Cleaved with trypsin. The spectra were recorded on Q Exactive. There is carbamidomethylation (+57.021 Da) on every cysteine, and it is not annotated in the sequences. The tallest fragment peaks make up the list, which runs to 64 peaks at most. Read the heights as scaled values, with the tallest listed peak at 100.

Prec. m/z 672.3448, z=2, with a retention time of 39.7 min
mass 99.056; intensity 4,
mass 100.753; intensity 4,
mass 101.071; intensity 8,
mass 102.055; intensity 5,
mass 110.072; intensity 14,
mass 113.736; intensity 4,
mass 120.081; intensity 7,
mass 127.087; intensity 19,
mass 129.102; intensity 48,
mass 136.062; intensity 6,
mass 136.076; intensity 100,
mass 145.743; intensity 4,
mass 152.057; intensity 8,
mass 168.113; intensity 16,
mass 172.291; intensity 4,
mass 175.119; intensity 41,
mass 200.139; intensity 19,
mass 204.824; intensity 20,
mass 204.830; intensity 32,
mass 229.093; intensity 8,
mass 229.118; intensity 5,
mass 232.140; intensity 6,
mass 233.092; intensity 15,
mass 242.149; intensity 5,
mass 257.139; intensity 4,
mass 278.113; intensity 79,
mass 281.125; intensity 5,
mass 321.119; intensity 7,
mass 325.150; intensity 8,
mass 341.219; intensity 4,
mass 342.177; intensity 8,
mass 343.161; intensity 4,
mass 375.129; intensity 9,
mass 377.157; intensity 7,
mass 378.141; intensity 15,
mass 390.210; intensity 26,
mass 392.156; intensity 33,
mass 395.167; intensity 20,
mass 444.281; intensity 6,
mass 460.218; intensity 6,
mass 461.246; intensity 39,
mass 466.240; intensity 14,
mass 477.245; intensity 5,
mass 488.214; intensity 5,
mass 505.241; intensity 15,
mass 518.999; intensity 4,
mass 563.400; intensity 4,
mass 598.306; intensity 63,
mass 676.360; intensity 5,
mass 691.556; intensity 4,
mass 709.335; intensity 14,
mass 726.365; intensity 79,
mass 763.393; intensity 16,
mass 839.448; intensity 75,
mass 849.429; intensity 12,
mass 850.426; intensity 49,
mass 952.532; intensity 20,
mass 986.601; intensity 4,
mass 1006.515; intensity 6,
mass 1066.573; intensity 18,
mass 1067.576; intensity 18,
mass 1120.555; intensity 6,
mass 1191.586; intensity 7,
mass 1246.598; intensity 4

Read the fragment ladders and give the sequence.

Precursor m/z = 672.3448, charge = 2+, neutral mass = 1342.675 Da.

Beginning at water plus a proton (19.018), read the y ions from the C-terminus:
y1 175.119: +156.101 = R
y3 390.210: +215.091 = tentatively N + T, or Q + S, order unknown
y4 461.246: +71.036 = A
y5 598.306: +137.060 = H
y6 726.365: +128.059 = Q
y7 839.448: +113.083 = L/I
y8 952.532: +113.084 = L/I
y9 1066.573: +114.041 = N
Interval from the last y ion to the full peptide (MH+): 277.11 = tentatively N + Y, order unknown

b-ion ladder, read starting at the N-terminus, from a single proton (1.007):
b2 278.113: +277.106 = tentatively N + Y, order unknown
b3 392.156: +114.043 = N
b4 505.241: +113.085 = L/I

That gives (277.106 Da)NLLQHA(215.091 Da)R; these steps do not settle the rest. Any L could be I.

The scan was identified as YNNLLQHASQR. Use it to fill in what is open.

277.106 = YN (calculated 277.106)
215.091 = SQ (calculated 215.091)
Calculated mass 1342.674 Da; observed 1342.675 Da.

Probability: 99%
Fragment assignments:
* 101.07 = imm(Q)
* 110.07 = imm(H)
* 136.08 = imm(Y)
* 175.12 = y1
* 229.09 = int NN
* 242.15 = int LQ
* 278.11 = b2
* 341.22 = int NLL
* 342.18 = int NNL
* 375.13 = b3-17
* 390.21 = y3
* 392.16 = b3
* 461.25 = y4
* 477.25 = a4
* 488.21 = b4-17
* 505.24 = b4
* 598.31 = y5
* 709.34 = y6-17
* 726.37 = y6
* 839.45 = y7
* 952.53 = y8
* 1066.57 = y9
* 1067.58 = y9+i